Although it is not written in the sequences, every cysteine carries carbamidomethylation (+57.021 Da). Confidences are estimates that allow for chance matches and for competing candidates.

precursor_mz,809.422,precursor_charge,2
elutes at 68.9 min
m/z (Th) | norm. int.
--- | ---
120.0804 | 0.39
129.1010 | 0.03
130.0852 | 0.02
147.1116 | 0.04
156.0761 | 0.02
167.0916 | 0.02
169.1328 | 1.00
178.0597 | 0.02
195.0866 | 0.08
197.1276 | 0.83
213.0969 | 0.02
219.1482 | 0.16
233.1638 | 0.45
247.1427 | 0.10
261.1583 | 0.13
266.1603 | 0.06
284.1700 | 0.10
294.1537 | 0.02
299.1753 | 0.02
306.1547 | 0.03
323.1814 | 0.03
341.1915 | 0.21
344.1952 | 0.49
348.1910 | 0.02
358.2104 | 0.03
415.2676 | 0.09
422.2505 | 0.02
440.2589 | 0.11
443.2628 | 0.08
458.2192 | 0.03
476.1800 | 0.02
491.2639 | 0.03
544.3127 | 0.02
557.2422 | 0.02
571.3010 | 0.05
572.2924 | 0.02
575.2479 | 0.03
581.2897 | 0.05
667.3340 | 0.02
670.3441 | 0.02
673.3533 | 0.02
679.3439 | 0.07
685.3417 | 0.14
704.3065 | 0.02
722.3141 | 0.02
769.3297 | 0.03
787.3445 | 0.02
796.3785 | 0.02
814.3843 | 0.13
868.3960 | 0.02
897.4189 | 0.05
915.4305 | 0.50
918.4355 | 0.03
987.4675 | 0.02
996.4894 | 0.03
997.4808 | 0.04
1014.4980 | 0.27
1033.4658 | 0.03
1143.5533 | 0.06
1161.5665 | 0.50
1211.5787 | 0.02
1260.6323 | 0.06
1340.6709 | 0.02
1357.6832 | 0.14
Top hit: FIPVFVTENMVGHK - 0.99
Chemical formula: C76H116N18O19S
Monoisotopic mass: 1616.8385 Da
Share of listed intensity explained: 93%
Backbone bonds with an ion: 12 of 13
Species: Nitrospira moscoviensis
Peak labels: 169.1328 PV-CO internal; 197.1276 PV internal; 1161.5665 y10; 915.4305 y8; 344.1952 PVF internal; 233.1638 a2; 120.0804 Imm-F; 1014.4980 y9; 341.1915 y3; 219.1482 VF-CO internal; 685.3417 y6; 1357.6832 y12; 814.3843 y7; 261.1583 b2; 440.2589 y4; 284.1700 y2; 247.1427 VF internal; 443.2628 PVFV internal; 195.0866 GH internal; 679.3439 y12^2; 266.1603 y2-H2O; 1260.6323 y11; 1143.5533 y10-H2O; 571.3010 y5; 581.2897 y10^2; 897.4189 y8-H2O; 147.1116 y1; 997.4808 y9-NH3; 129.1010 y1-H2O; 996.4894 y9-H2O; 458.2192 y8^2; 358.2104 b3; 323.1814 y3-H2O; 130.0852 y1-NH3; 1340.6709 y12-NH3; 422.2505 y4-H2O; 544.3127 PVFVT internal; 796.3785 y7-H2O; 167.0916 GH-CO internal; 476.1800 TENM internal; 348.1910 FVT internal; 294.1537 VGH internal; 673.3533 PVFVTE internal; 670.3441 y12-H2O^2

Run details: The sample under study is from Nitrospira moscoviensis. Experimental condition: run type: fraction series; strain: M-1; genome: NZ_CP011801.1; material: cells; medium: NOB mineral salts medium with nitrite; setting: membrane bioreactor, steady state; extract: soluble protein fraction, high pH reversed-phase fractionated; fraction: high pH fraction 7. The protein sample was treated with trypsin for digestion. Run on Q Exactive.